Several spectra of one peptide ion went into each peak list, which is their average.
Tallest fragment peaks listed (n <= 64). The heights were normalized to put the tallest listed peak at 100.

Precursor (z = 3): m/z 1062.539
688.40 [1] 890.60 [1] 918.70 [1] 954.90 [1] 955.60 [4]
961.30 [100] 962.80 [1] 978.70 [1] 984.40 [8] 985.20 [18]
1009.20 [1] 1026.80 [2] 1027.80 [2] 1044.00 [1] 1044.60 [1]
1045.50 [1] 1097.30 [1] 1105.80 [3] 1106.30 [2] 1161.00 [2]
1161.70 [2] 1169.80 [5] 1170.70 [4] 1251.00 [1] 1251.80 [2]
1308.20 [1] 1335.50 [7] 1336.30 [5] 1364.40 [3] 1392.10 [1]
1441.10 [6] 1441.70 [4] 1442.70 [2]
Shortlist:
#1 AYAPGGPAYQPVVEAFGTDILHQDGTINRK (0.90)
Modified residues: none
Chemical formula: C143H217N39O44
Monoisotopic mass: 3184.5942 Da
Intensity explained: 61%
Explained peaks:
- 961.30: y27(3+)
- 1105.80: y20(2+)
- 1169.80: y21(2+)
- 1335.50: y24(2+)
- 1441.10: y27(2+)

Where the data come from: This sample is of Rattus norvegicus origin. Method used for fragmentation: CID. MS2 resolution: low (0.5 m/z tolerance).